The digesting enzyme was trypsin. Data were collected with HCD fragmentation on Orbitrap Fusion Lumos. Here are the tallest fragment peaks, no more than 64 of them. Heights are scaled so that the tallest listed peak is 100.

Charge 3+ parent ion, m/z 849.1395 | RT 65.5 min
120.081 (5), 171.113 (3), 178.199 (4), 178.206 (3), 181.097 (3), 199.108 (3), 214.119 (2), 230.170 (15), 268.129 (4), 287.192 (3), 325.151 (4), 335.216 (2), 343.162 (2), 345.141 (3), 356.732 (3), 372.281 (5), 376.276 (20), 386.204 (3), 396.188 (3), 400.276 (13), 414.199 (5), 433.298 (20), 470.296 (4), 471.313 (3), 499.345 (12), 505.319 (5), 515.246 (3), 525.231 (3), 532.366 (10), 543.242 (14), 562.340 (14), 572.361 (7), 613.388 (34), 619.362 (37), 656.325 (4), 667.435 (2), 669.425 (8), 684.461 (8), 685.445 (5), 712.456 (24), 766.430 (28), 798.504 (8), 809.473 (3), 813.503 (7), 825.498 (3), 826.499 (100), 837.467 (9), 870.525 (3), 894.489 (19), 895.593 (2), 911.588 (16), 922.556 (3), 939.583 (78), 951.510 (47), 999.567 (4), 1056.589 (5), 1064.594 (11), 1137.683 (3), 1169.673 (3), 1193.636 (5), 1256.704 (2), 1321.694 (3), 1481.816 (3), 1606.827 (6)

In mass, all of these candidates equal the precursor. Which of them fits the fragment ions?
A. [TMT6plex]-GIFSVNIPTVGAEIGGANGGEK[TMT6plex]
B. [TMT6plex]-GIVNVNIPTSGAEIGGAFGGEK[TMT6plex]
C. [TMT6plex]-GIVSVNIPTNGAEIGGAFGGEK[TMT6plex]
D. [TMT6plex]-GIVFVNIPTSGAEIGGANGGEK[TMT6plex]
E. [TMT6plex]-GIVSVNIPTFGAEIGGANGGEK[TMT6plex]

The answer is B.

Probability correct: 99%
Ion assignments:
ion	m/z
b6+	826.50
b7+	939.58
y8+	951.51
y4+	619.36
b4+	613.39
y5+	766.43
b5+	712.46
y1+	376.28
y7+	894.49
a7+	911.59
tag ion	230.17
int PTSGAE	543.24
y3+	562.34
b2+	400.28
b3+	499.35
y9+	1064.59
y6+	837.47
a6+	798.50
a5+	684.46
y15+	1606.83
y10+	1193.64
y2+	505.32
int PTSGA	414.20
a2+	372.28
F immonium	120.08
b13+	1481.82
int PT	199.11
b9+	1137.68
int PT-H2O	181.10
b6-NH3+	809.47
int IG	171.11
y12+	1321.69
b7-NH3+	922.56
int SGAE	345.14
b1+	287.19
int VN	214.12
int PTSG	343.16